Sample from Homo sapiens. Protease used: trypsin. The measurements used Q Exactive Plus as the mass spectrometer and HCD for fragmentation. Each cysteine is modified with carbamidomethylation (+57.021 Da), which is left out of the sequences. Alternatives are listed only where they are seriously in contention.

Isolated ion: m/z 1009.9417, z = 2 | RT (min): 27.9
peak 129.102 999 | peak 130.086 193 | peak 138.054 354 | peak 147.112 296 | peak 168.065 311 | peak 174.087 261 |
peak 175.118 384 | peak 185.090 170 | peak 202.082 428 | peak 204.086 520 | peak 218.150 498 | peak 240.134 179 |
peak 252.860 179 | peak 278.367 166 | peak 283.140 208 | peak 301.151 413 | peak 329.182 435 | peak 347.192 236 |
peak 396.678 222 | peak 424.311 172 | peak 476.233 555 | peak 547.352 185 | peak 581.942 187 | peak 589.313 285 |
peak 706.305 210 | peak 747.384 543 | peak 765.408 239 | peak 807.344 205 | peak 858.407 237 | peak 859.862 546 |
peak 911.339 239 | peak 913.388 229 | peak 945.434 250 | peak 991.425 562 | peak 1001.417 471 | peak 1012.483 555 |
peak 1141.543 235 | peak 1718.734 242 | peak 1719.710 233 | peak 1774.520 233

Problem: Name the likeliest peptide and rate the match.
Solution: NSVSSCDQEHQSALEEAK
Confidence: 99%
Runners-up: none found

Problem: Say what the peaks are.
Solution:
mz,ion
147.112,y1
218.150,y2
347.192,y3
476.233,y4
589.313,y5
747.384,y7
1141.543,y10
1718.734,y15
859.862,y15 2+
202.082,b2
301.151,b3
129.102,y1-H2O
130.086,y1-NH3
329.182,y3-H2O
858.407,y8-NH3
807.344,y14-H2O 2+
283.140,b3-H2O
174.087,a2
1001.417,prec-NH3 2+